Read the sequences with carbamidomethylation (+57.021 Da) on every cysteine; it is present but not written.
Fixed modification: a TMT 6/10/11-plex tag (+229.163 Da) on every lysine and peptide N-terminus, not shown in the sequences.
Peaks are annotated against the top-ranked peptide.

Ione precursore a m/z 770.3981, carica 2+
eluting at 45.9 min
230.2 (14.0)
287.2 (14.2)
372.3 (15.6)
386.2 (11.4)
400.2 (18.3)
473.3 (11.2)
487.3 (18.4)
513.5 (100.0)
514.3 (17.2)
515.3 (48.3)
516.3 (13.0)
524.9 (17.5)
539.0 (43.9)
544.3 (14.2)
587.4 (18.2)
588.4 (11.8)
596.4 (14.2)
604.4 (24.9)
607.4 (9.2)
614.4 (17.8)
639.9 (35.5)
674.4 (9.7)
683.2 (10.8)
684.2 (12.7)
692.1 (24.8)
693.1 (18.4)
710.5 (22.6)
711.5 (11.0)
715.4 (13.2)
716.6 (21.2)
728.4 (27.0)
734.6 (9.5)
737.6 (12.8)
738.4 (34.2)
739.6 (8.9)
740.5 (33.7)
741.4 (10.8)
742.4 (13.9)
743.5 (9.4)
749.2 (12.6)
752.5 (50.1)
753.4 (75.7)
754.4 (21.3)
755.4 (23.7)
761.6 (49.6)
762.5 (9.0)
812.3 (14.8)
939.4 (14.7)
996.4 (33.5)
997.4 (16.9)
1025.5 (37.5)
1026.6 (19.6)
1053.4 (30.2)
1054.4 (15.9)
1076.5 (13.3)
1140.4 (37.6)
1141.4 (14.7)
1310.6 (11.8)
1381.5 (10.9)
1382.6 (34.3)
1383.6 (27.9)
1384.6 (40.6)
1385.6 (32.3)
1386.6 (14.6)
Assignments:
| m/z | ion |
|---|---|
| 755.4 | y7 |
| 812.3 | y8 |
| 996.4 | y10 |
| 1053.4 | y11 |
| 1140.4 | y12 |
| 287.2 | b1 |
| 400.2 | b2 |
| 487.3 | b3 |
| 544.3 | b4 |
| 728.4 | b6 |
| 939.4 | b9 |
| 1076.5 | b10 |
| 539.0 | b10^2+ |
| 604.4 | b11^2+ |
| 639.9 | b12^2+ |
| 710.5 | b6-H2O |
| 372.3 | a2 |
| 761.6 | p-H2O^2+ |
| 711.5 | b6-H2O isotope |
| 997.4 | y10 isotope |
| 1054.4 | y11 isotope |
| 1141.4 | y12 isotope |
Possible sequences:
1) GLSGPSGPGHMASR (0.99)
Mods: only the fixed ones
Calculated monoisotopic mass: 1538.7827 Da
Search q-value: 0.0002
From protein: Scaffold attachment factor B2 (SAFB2, Q14151)
Protein positions: 884-897
Order taken from the database: P5-S6, P8-G9, S13-R14

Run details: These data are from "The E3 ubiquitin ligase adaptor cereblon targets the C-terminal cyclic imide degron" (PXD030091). The study covers Homo sapiens and Bos taurus. Sample details: strain: HEK293T; material: cells. Digestion enzyme: trypsin. Acquisition: CID on Orbitrap Fusion Lumos. Fragment m/z values are accurate only to about 0.5.